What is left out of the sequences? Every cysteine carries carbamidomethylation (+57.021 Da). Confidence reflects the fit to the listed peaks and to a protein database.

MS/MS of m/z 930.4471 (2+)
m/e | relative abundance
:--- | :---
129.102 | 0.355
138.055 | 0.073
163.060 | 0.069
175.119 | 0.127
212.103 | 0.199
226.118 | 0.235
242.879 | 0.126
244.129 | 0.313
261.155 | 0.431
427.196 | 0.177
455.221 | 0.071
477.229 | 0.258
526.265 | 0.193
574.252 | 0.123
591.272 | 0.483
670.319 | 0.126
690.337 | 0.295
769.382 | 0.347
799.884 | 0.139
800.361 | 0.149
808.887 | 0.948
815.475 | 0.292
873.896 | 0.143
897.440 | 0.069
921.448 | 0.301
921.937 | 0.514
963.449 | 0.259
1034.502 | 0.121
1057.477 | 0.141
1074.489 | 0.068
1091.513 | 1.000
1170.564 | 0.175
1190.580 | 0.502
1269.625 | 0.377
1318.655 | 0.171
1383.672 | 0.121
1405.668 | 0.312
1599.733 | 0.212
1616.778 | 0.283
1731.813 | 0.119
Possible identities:
1) KDPNSQVGACIVNSENK: 99%
PTMs: only the fixed ones
Error: -2.5 ppm
Intensity explained: 92%
Taxon: Homo sapiens
Order taken from the database: P3-N4, S14-E15, N16-K17
Fragment assignments: 129.10 [y1-H2O]; 212.10 [internal-PN]; 226.12 [b2-H2O]; 244.13 [b2]; 261.16 [y2]; 427.20 [internal-PNSQ]; 455.22 [b4]; 477.23 [y4]; 526.27 [internal-PNSQV]; 574.25 [y5-NH3]; 591.27 [y5]; 670.32 [b6]; 690.34 [y6]; 769.38 [b7]; 799.88 [y15-H2O++]; 800.36 [b15++]; 808.89 [y15++]; 897.44 [b9]; 921.45 [p-H2O++]; 921.94 [p-NH3++]; 963.45 [y8]; 1034.50 [y9]; 1057.48 [b10]; 1074.49 [y10-NH3]; 1091.51 [y10]; 1170.56 [b11]; 1190.58 [y11]; 1269.63 [b12]; 1318.66 [y12]; 1383.67 [b13]; 1405.67 [y13]; 1599.73 [b15]; 1616.78 [y15]; 1731.81 [y16]

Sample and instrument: The material is from Homo sapiens. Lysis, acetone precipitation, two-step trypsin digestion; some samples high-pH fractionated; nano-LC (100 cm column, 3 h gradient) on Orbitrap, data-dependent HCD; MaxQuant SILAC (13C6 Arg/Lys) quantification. The sample: strain: HCA2-hTert; material: primary fibroblasts; genotype: wild type; treatment: heavy SILAC labeling (13C6 Arg, 13C6 Lys); time: 4 days of labeling; medium: SILAC MEM with 15% dialyzed FBS; setting: confluent quiescent culture; fraction: 3. Ions fragmented via HCD.